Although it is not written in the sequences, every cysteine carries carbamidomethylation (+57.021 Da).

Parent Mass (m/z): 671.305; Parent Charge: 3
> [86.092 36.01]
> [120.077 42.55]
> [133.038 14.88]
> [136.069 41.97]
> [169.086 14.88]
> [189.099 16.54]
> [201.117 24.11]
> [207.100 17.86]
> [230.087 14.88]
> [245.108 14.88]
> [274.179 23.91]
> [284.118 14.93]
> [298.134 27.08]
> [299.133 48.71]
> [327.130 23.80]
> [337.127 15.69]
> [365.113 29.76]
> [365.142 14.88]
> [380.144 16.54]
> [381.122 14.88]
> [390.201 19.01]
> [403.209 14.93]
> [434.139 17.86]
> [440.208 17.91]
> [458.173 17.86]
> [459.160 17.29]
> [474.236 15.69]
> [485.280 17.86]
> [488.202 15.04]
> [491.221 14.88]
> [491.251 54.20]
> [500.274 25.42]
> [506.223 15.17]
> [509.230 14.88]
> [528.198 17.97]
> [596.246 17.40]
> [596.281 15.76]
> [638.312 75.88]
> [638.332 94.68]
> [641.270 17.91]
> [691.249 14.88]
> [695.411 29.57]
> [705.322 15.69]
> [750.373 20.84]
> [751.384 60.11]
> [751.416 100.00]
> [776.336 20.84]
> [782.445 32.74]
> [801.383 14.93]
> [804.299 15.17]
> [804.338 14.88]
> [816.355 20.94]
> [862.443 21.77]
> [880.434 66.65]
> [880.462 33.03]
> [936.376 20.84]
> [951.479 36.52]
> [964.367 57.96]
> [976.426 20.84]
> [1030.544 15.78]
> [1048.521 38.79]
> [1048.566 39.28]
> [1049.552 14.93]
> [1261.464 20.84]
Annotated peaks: {"y4": 491.251, "y5": 638.332, "y6": 751.416, "y7": 880.462, "y8": 951.479, "b2": 327.130, "b6": 804.338, "b7": 964.367, "y4-NH3": 474.236, "y7-H2O": 862.443, "y9-H2O": 1030.544, "y10-NH3++": 596.281, "a7": 936.376, "int ELF": 390.201, "int CPAE": 458.173}
Call: YYLCGFCPAELFTNTR (almost certain)
Mods: only the fixed ones
Molecular formula: C91H130N22O26S2
Calculated monoisotopic mass: 2010.8968 Da
Explained intensity: 31%
Bond coverage: 8 of 15
Species: Homo sapiens

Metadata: The sample was taken from Homo sapiens. One-shot shotgun proteome profiling of a human induced pluripotent stem cell line without prefractionation, using a long monolithic silica C18 capillary column and a long gradient. Measurements were made in triplicate to build a customised protein database. Sample details: strain: 201B7 induced pluripotent stem cell line (passage 32); material: cell lysate tryptic digest. The digestion used trypsin. The mass spectrometer was TripleTOF 5600.